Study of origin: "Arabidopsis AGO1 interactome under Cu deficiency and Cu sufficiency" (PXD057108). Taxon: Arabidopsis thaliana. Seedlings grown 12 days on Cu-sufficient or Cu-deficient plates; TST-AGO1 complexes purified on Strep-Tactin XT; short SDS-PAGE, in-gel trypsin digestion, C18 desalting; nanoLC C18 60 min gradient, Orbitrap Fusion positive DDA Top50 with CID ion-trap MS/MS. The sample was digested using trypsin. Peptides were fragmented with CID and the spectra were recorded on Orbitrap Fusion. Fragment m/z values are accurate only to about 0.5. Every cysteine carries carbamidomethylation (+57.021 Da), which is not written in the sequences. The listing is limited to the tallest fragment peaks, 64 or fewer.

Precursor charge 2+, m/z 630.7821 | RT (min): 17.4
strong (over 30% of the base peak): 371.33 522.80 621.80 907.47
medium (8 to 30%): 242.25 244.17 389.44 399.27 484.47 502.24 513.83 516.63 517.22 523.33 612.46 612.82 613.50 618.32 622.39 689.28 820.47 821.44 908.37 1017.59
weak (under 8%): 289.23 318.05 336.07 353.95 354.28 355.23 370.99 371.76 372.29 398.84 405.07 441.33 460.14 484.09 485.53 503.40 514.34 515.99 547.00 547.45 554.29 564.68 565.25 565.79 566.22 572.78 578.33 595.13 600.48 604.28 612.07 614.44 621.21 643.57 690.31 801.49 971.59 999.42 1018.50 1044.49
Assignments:
244.17,y_2
460.14,y_4
618.32,y_6
689.28,y_7
820.47,y_8
907.47,y_9
1044.49,y_10
522.80,y_10^2
354.28,b_3
441.33,b_4
801.49,b_8
355.23,y_3-18
513.83,y_10-18^2
336.07,b_3-18
554.29,b_5-18
999.42,b_10-18
621.80,precursor-18^2
690.31,y_7 isotope
821.44,y_8 isotope
908.37,y_9 isotope
Top candidate: SEHSMAASSEPK (0.99)
Modifications: none
Molecular formula: C50H81N15O21S
Monoisotopic mass: 1259.5452 Da
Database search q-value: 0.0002
Precursor neutral mass: 1259.550 Da
Residues whose order the peaks leave open: S1-E2, A7-S8, S9-E10, P11-K12